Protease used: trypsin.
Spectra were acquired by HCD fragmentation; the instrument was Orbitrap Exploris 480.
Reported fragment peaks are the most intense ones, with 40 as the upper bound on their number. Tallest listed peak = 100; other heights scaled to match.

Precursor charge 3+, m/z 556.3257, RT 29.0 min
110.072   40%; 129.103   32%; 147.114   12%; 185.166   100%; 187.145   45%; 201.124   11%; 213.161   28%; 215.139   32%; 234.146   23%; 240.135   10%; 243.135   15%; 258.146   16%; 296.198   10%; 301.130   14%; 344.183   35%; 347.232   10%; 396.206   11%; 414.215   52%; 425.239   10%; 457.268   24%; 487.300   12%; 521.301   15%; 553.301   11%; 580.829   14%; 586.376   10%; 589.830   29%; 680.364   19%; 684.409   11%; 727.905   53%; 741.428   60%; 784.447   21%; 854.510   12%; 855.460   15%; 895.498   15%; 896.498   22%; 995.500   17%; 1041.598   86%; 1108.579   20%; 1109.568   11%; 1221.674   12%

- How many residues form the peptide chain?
  Peptide length = 15 residues.

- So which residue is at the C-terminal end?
  That is lysine (K).

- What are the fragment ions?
  imm H 110.07, y1-H2O+ 129.10, y1+ 147.11, a2+ 185.17, int(LS) 201.12, b2+ 213.16, y2+ 234.15, int(YH) 301.13, y3+ 347.23, int(LYH) 414.22, y10++ 521.30, y11-H2O++ 580.83, y11++ 589.83, y13++ 727.91, y14++ 784.45, y10+ 1041.60

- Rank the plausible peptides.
  VILYHPQADVALLSK (confidence 0.99)
Probable second peptide in the scan: GVTIGGELIPR, 2+, precursor 556.33. Ions: b3+ 258.15, y6+ 684.41, y7+ 741.43, y8+ 854.51